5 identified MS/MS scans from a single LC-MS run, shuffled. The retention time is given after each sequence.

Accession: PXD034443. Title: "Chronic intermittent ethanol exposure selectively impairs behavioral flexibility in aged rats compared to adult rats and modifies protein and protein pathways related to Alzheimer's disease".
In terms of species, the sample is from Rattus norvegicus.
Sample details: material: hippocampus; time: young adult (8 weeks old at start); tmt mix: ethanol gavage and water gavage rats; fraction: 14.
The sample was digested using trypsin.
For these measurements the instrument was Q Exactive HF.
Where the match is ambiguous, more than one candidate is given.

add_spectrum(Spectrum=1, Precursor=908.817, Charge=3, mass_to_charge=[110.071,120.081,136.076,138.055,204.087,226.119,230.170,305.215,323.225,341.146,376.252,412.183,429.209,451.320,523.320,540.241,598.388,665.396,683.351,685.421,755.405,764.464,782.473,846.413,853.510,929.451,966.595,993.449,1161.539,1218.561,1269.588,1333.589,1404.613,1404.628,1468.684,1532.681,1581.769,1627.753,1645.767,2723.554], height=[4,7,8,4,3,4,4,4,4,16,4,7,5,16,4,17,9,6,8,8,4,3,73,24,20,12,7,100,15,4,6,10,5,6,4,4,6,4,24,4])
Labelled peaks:
  451.320 y1
  598.388 y2
  685.421 y3
  782.473 y4
  853.510 y5
  966.595 y6
  376.252 b1
  523.320 b2
  683.351 b3
  846.413 b4
  993.449 b5
  1161.539 b7
  1218.561 b8
  1333.589 b9
  1404.628 b10
  1532.681 b11
  1645.767 b12
  764.464 y4-H2O
  929.451 b5-CH4SO
  1269.588 b9-CH4SO
  1468.684 b11-CH4SO
  1581.769 b12-CH4SO
  1627.753 b12-H2O
  226.119 PAG internal
  341.146 PAGD internal
  412.183 PAGDA internal
  540.241 PAGDAQ internal
  120.081 immonium F
  136.076 immonium Y
  305.215 cleaved tag
Potential peptides:
1) (tmtpro)-AFC(cam)YM(ox)PAGDAQLLLAPSFK(tmtpro) - 0.99
Elution time: 94.5 minutes

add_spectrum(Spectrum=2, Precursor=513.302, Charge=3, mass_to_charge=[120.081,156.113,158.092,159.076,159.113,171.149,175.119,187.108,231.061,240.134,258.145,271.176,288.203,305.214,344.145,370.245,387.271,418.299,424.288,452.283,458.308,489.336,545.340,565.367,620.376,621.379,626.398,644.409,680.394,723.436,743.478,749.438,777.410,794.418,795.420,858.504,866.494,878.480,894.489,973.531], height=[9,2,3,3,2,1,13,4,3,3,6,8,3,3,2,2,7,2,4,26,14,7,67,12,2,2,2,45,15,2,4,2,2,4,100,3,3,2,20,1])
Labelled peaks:
  175.119 y1
  288.203 y2
  387.271 y3
  458.308 y4
  545.340 y5
  644.409 y6
  743.478 y7
  858.504 y8
  973.531 y9
  452.283 b1
  565.367 b2
  680.394 b3
  795.420 b4
  894.489 b5
  158.092 y1-NH3
  271.176 y2-NH3
  370.245 y3-NH3
  626.398 y6-H2O
  777.410 b4-H2O
  424.288 a1
  866.494 a5
  159.076 SA internal
  159.113 VS-CO internal
  187.108 VS internal
  231.061 DD internal
  240.134 VSA-H2O internal
  258.145 VSA internal
  344.145 IDD internal
  120.081 immonium F
  305.214 cleaved tag
Potential peptides:
1) (tmtpro)-FIDDVVSAVLR - 0.99
Elution time: 102.2 minutes

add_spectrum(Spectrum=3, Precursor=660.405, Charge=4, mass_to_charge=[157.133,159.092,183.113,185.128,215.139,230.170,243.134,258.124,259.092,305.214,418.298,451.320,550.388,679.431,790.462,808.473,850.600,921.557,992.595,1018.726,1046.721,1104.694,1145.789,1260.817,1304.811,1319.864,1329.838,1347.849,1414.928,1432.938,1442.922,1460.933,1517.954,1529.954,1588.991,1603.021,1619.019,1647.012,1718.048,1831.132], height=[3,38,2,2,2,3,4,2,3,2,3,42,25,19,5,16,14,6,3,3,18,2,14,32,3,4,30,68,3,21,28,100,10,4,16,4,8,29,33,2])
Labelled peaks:
  451.320 y1
  550.388 y2
  679.431 y3
  808.473 y4
  921.557 y5
  992.595 y6
  418.298 b1
  850.600 b2
  1046.721 b4
  1145.789 b5
  1260.817 b6
  1347.849 b7
  1460.933 b8
  1647.012 b9
  1718.048 b10
  1831.132 b11
  790.462 y4-H2O
  1329.838 b7-H2O
  1442.922 b8-H2O
  1018.726 a4
  1432.938 a8
  1619.019 a9
  157.133 AL-CO internal
  185.128 AL internal
  215.139 LE-CO internal
  243.134 LE internal
  258.124 WA internal
  259.092 EE internal
  159.092 immonium W
  305.214 cleaved tag
Potential peptides:
1) (tmtpro)-IK(tmtpro)PVVDSLWALEEVK(tmtpro) - 0.99
Elution time: 93.7 minutes

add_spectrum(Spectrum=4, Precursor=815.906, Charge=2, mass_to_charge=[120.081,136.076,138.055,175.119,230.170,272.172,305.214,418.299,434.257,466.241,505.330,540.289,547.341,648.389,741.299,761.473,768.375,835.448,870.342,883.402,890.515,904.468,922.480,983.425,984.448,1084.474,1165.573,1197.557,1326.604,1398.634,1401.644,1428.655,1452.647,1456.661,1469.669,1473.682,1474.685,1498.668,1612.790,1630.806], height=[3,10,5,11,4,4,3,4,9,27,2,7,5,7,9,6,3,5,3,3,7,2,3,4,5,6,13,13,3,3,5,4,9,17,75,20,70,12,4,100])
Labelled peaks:
  175.119 y1
  466.241 y3
  741.299 y5
  870.342 y6
  983.425 y7
  1084.474 y8
  1197.557 y9
  434.257 b1
  547.341 b2
  648.389 b3
  761.473 b4
  890.515 b5
  1165.573 b7
  1630.806 prec
  136.076 immonium Y
  305.214 cleaved tag
Potential peptides:
1) (tmtpro)-ELTLEC(cam)DYQR - 0.99
Elution time: 53.9 minutes

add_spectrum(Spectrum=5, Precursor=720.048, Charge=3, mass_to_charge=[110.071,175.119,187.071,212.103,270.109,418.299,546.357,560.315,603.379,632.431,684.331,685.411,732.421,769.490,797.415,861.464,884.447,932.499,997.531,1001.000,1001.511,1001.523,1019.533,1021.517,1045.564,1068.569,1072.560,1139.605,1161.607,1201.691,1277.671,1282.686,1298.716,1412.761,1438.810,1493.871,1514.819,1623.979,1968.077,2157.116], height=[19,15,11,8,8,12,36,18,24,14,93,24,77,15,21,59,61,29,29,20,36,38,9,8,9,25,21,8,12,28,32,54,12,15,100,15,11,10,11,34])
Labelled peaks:
  175.119 y1
  684.331 y6
  797.415 y7
  884.447 y8
  997.531 y9
  1068.569 y10
  1139.605 y11
  546.357 b3
  603.379 b4
  732.421 b5
  861.464 b6
  932.499 b7
  1019.533 b8
  1161.607 b10
  1001.523 b8-H2O
  1072.560 b9-H2O
  187.071 GE internal
Potential peptides:
1) (tmtpro)-AGLGEEASAALSIPEDAPR - 0.99
Elution time: 75.7 minutes